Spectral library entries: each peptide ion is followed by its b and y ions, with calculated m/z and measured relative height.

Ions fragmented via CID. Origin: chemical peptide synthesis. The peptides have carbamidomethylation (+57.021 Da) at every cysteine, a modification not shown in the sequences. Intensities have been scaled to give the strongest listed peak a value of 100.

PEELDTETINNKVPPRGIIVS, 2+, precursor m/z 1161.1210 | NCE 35
356.1452	1	b3
431.2864	1	y4
469.2293	1	b4
488.3079	1	y5
533.3426	1	y10(2+)
584.2562	5	b5
590.3641	1	y11(2+)
644.4090	3	y6
647.3855	1	y12(2+)
685.3039	1	b6
741.4617	2	y7
742.3674	1	b13(2+)
754.4514	1	y14(2+)
814.3465	2	b7
818.9727	1	y15(2+)
838.5145	100	y8
839.4202	22	b15(2+)
869.4965	4	y16(2+)
915.3942	2	b8
917.4707	2	b16(2+)
927.0100	1	y17(2+)
937.5829	9	y9
945.9814	1	b17(2+)
983.5520	3	y18(2+)
1002.5234	5	b18(2+)
1028.4783	2	b9
1048.0734	5	y19(2+)
1059.0656	7	b19(2+)
1065.6779	3	y10
1108.5997	20	b20(2+)
1112.5946	1	y20(2+)
1142.5211	4	b10
1179.7208	3	y11
1256.5641	1	b11
1293.7638	7	y12
1384.6591	7	b12
1406.8478	3	y13
1483.7275	40	b13
1507.8955	5	y14
1580.7803	1	b14
1636.9381	2	y15
1677.8330	1	b15
1737.9857	5	y16
1833.9341	1	b16
1853.0127	1	y17
1890.9556	1	b17
1966.0968	1	y18

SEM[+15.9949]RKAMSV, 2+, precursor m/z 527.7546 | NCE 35
205.1183	19	y2
217.0819	12	b2
260.6129	1	b4(2+)
268.1490	1	y5(2+)
324.6603	2	b5(2+)
336.1588	8	y3
346.1996	2	y6(2+)
360.1789	7	b6(2+)
364.1173	2	b3
407.1959	4	y4
419.7173	100	y7(2+)
425.6991	45	b7(2+)
469.2151	37	b8(2+)
484.2386	4	y8(2+)
520.2184	5	b4
535.2908	2	y5
648.3134	17	b5
691.3920	6	y6
719.3505	23	b6
838.4274	6	y7
850.3910	18	b7
937.4230	1	b8
967.4700	1	y8

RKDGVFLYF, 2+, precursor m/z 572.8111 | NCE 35
166.0863	3	y1
229.1295	1	b4(2+)
285.2033	3	b2
329.1496	66	y2
352.1979	1	b6(2+)
400.2303	13	b3
408.7400	14	b7(2+)
442.2336	5	y3
457.2518	2	b4
490.2716	84	b8(2+)
556.3202	23	b5
589.3021	2	y4
688.3705	1	y5
703.3886	25	b6
745.3920	2	y6
816.4727	100	b7
860.4189	1	y7
979.5359	11	b8
988.5139	1	y8

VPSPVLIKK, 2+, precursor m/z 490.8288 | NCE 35
147.1128	3	y1
197.1284	5	b2
251.1916	1	y4(2+)
275.2078	3	y2
284.1605	4	b3
349.2522	3	y6(2+)
381.2133	1	b4
388.2918	1	y3
392.7682	21	y7(2+)
441.2946	100	y8(2+)
480.2816	1	b5
501.3759	2	y4
593.3657	1	b6
600.4443	1	y5
697.4971	20	y6
706.4498	5	b7
784.5291	26	y7
834.5447	13	b8
881.5818	8	y8

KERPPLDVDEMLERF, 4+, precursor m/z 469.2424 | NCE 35
166.0863	2	y1
171.1044	1	b4(3+)
203.4553	1	b5(3+)
226.1186	3	y3(2+)
241.1500	1	b6(3+)
256.1530	1	b4(2+)
258.1448	1	b2
279.4923	1	b7(3+)
282.6606	18	y4(2+)
312.5151	1	b8(3+)
322.1874	3	y2
348.1809	8	y5(2+)
361.2214	1	b6(2+)
393.8717	4	b10(3+)
412.7022	1	y6(2+)
418.7349	1	b7(2+)
437.5518	3	b11(3+)
451.2299	44	y3
475.2465	4	b12(3+)
511.2987	1	b4
518.2607	2	b13(3+)
519.7499	1	y8(2+)
525.7825	10	b9(2+)
564.3140	37	y4
570.2944	9	b14(3+)
577.2634	1	y9(2+)
582.6224	1	y14(3+)
590.3038	100	b10(2+)
608.3515	1	b5
633.8054	1	y10(2+)
655.8241	88	b11(2+)
682.3317	1	y11(2+)
695.3545	3	y5
712.3661	3	b12(2+)
721.4355	1	b6
776.8875	1	b13(2+)
824.3971	1	y6
836.4625	1	b7
1179.6005	1	b10

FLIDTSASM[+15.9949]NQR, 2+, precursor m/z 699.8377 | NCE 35
261.1598	42	b2
303.1775	8	y2
374.2438	14	b3
405.1822	1	y7(2+)
417.2205	30	y3
455.7060	5	y8(2+)
489.2708	25	b4
513.2195	3	y9(2+)
564.2559	31	y4
569.7615	68	y10(2+)
590.3184	30	b5
626.3035	6	y11(2+)
651.2879	100	y5
677.3505	44	b6
722.3250	59	y6
748.3876	31	b7
809.3571	75	y7
835.4196	8	b8
910.4047	48	y8
982.4550	10	b9
1025.4316	78	y9
1096.4979	4	b10
1138.5157	34	y10
1224.5565	9	b11
1251.5997	1	y11

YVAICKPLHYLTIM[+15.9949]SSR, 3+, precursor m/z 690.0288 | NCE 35
248.6128	1	y4(2+)
262.1510	2	y2
263.1390	11	b2
334.1761	10	b3
349.1830	1	y3
355.6787	2	y6(2+)
368.1965	1	b6(2+)
412.2207	3	y7(2+)
416.7229	1	b7(2+)
447.2602	4	b4
473.2650	3	b8(2+)
496.2184	7	y4
541.7944	12	b9(2+)
562.2819	7	y9(2+)
607.2908	10	b5
609.3025	15	y5
618.8239	11	y10(2+)
623.3260	16	b10(2+)
667.3503	22	y11(2+)
710.3502	17	y6
730.3920	6	b12(2+)
731.3978	9	y12(2+)
735.3858	5	b6
786.9340	6	b13(2+)
811.4131	35	y13(2+)
823.4342	12	y7
832.4386	3	b7
860.4517	9	b14(2+)
867.9551	12	y14(2+)
903.9677	100	b15(2+)
945.5226	4	b8
953.0079	2	y16(2+)
986.4976	13	y8
1082.5815	2	b9
1123.5564	2	y9
1236.6405	1	y10
1245.6449	1	b10
1333.6932	1	y11
1459.7766	1	b12
1461.7882	1	y12

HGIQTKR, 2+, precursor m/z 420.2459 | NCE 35
175.1190	36	y1
195.0876	40	b2
218.6188	1	b4(2+)
266.6637	1	y4(2+)
269.1426	1	b5(2+)
303.2139	8	y2
308.1717	16	b3
323.2057	4	y5(2+)
333.1901	1	b6(2+)
351.7165	37	y6(2+)
404.2616	12	y3
436.2303	8	b4
532.3202	38	y4
537.2780	6	b5
645.4042	47	y5
665.3729	33	b6
702.4257	100	y6

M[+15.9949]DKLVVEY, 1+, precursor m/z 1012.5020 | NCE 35
311.1237	1	y2
391.1646	5	b3
410.1922	1	y3
504.2487	13	b4
509.2606	1	y4
603.3171	41	b5
622.3447	1	y5
702.3855	50	b6
750.4396	12	y6
831.4280	100	b7
865.4666	1	y7

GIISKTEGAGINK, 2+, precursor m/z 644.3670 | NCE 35
261.1557	13	y2
280.1635	1	y6(2+)
284.1969	7	b3
365.2107	1	b7(2+)
371.2289	11	b4
374.2398	3	y3
393.7214	1	b8(2+)
395.2087	2	y8(2+)
429.2400	1	b9(2+)
431.2613	14	y4
459.2562	7	y9(2+)
499.3239	5	b5
502.7722	29	y10(2+)
514.2928	1	b11(2+)
559.3142	100	y11(2+)
559.3198	100	y6
571.3142	1	b12(2+)
600.3715	10	b6
688.3624	19	y7
729.4141	13	b7
786.4356	3	b8
789.4101	91	y8
857.4727	11	b9
914.4942	5	b10
917.5051	23	y9
1004.5371	48	y10
1027.5782	18	b11
1117.6212	9	y11
1141.6212	9	b12

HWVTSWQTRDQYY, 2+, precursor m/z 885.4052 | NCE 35
324.1455	31	b2
345.1445	3	y2
399.1901	1	b6(2+)
423.1931	8	y6(2+)
423.2139	8	b3
463.2194	1	b7(2+)
473.2031	2	y3
487.2223	1	y7(2+)
524.2616	4	b4
580.2620	1	y8(2+)
588.2300	2	y4
591.7938	2	b9(2+)
611.2936	4	b5
623.7780	1	y9(2+)
649.3073	13	b10(2+)
674.3018	1	y10(2+)
713.3365	48	b11(2+)
744.3311	12	y5
794.8682	100	b12(2+)
797.3729	8	b6
816.8757	10	y12(2+)
845.3788	15	y6
925.4315	7	b7
973.4374	13	y7
1026.4792	3	b8
1159.5167	15	y8
1182.5803	6	b9
1246.5487	15	y9
1297.6073	13	b10
1347.5964	36	y10
1425.6658	2	b11
1446.6648	50	y11
1588.7291	1	b12
1632.7441	8	y12

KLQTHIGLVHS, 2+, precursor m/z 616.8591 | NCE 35
242.1863	2	b2
243.1088	18	y2
313.1870	1	y6(2+)
342.1772	6	y3
361.2214	1	b6(2+)
370.2449	3	b3
381.7165	1	y7(2+)
432.2403	1	y8(2+)
446.2742	2	b8(2+)
455.2613	4	y4
471.2926	3	b4
495.8084	7	b9(2+)
496.2696	7	y9(2+)
512.2827	19	y5
552.8116	27	y10(2+)
564.3378	100	b10(2+)
608.3515	59	b5
625.3668	6	y6
721.4355	16	b6
762.4257	9	y7
778.4570	5	b7
863.4734	13	y8
891.5411	16	b8
990.6095	53	b9
991.5320	30	y9
1104.6160	7	y10
1127.6683	1	b10

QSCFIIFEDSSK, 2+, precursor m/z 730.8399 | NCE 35
216.0979	1	b2
234.1448	1	y2
321.1768	4	y3
376.1285	3	b3
413.2031	1	y7(2+)
436.2038	11	y4
523.1970	2	b4
543.2793	1	y9(2+)
565.2464	23	y5
623.2946	6	y10(2+)
636.2810	7	b5
666.8107	3	y11(2+)
712.3148	100	y6
749.3651	3	b6
825.3989	77	y7
896.4335	3	b7
938.4829	22	y8
1025.4761	2	b8
1085.5514	14	y9
1140.5031	2	b9
1227.5350	1	b10
1245.5820	9	y10
1314.5671	1	b11
1332.6140	1	y11